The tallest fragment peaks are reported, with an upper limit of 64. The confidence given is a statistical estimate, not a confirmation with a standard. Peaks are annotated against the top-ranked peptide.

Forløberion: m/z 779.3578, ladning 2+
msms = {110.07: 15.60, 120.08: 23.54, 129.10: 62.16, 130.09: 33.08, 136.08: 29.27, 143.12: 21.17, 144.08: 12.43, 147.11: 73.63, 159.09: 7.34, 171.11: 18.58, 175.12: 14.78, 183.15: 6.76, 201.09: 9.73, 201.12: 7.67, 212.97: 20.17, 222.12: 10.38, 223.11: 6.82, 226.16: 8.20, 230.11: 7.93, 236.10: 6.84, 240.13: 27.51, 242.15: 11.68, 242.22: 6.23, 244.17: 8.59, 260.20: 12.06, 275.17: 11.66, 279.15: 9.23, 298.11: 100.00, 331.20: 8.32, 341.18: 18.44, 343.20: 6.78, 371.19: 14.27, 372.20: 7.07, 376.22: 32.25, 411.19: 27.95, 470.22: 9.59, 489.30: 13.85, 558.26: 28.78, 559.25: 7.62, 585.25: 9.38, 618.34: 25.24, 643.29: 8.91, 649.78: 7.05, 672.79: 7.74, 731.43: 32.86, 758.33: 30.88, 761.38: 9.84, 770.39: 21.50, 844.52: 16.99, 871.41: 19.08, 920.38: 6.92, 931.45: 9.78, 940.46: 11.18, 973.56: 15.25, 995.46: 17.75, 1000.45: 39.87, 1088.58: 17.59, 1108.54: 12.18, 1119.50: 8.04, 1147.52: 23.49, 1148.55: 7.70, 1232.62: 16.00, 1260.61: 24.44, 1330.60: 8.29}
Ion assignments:
ion	m/z
y1 +K	147.11
y2 +C[+47.9847]	298.11
y3 +I	411.19
y4 +F	558.26
b5	643.29
b6 +D	758.33
b7 +I	871.41
b8 +E	1000.45
b9 +F	1147.52
b10 +I	1260.61
y1-H2O	129.10
y1-NH3	130.09
a2	201.12
Imm-F	120.08
Match: DIEREDIEFIC[+47.9847]K (confidence 90%)
PTMs: trioxidation on C11
Elemental formula: C65H104N16O26S
Theoretical neutral mass: 1556.7028 Da
Bond coverage: 7 of 11
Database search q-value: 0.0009
Order not shown by the fragments: D1-E5

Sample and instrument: Species: Bos taurus. Recorded for this sample: strain: German Holstein; material: kidney cortex and medulla; medium: total mixed ration, 15% crude protein. Digestion: trypsin. Spectra were acquired on Q Exactive HF.